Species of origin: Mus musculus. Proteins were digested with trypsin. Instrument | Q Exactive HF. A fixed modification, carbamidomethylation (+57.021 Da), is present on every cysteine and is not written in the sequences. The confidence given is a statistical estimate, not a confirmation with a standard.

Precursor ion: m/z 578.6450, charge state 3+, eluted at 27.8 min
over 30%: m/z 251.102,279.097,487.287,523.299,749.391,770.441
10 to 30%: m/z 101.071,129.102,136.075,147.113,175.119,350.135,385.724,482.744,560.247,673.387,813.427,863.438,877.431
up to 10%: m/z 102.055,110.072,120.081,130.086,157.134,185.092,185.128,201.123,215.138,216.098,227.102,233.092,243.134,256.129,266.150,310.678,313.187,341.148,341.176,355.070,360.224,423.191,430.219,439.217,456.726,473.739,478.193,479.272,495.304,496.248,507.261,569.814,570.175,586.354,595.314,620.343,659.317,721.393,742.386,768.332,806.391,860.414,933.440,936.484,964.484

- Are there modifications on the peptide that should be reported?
  Modifications to report: none.

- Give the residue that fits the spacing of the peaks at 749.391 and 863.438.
  The spacing of 114.047 matches asparagine (N), whose residue mass is 114.043.

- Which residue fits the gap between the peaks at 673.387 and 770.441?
  A gap of 97.054 fits proline (P), residue mass 97.053.

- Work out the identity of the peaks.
    102.055 imm. E
  129.102 y1-H2O
  130.086 y1-NH3
  147.113 y1
  310.678 b6²⁺
  341.148 PEN internal
  385.724 y8²⁺
  473.739 b9-H2O²⁺
  482.744 b9²⁺
  487.287 y5
  495.304 a5
  523.299 b5
  586.354 y6
  673.387 y7
  749.391 b7
  770.441 y8
  863.438 b8
  936.484 a9
  964.484 b9

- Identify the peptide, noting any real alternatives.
  - RPPTAPENTPSVPSGVK, 0.99
Another precursor seems to contribute: DYAFVHM(+15.99)EK, 2+, precursor 578.26. Ions: b2 279.097, b3 350.135, y3 423.191, y4 560.247, y5 659.317, y6 806.391